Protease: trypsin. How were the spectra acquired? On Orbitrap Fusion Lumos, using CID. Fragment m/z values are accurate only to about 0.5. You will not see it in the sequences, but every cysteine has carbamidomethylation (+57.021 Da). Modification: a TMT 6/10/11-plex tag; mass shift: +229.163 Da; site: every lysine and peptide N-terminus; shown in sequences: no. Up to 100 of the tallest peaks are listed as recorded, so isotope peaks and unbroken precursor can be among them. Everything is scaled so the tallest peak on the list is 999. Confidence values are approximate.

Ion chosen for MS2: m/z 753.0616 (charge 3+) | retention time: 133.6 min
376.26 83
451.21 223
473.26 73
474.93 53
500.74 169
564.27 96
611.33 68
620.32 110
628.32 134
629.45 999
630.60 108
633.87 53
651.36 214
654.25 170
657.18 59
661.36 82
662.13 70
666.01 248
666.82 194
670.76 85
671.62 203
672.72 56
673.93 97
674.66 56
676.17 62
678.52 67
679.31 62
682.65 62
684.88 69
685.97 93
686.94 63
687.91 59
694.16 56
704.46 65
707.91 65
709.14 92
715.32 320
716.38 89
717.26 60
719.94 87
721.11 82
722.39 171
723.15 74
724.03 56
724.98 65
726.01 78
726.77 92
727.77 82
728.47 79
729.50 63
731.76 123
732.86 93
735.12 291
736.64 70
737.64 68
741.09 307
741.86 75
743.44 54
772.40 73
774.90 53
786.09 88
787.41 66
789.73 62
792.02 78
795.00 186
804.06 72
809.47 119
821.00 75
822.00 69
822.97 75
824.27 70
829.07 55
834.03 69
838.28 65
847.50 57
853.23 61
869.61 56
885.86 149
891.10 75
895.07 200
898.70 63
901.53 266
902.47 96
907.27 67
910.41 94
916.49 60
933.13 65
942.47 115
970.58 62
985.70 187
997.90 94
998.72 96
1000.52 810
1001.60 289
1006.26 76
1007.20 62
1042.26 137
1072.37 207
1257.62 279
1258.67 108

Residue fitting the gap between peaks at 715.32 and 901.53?
Peak-to-peak difference 186.21; matches tryptophan (W), residue mass 186.08.

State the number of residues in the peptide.
17 residues in total.

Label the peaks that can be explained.
y3 = 451.21, y4 = 564.27, y11-H2O²⁺ = 620.32, y11²⁺ = 629.45, y5 = 651.36, b4 = 715.32, b4 iso1 = 716.38, y6 = 722.39, b12-H2O²⁺ = 795.00, y7 = 809.47, b14-H2O²⁺ = 895.07, b5 = 901.53, b5 iso1 = 902.47, y8 = 910.41, b15²⁺ = 985.70, b6 = 1000.52, b6 iso1 = 1001.60, b16²⁺ = 1042.26, y11 = 1257.62, y11 iso1 = 1258.67

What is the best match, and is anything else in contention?
1. LDQEWVPYSTSASLYIR (prob. 99%)

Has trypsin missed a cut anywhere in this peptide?
There are none.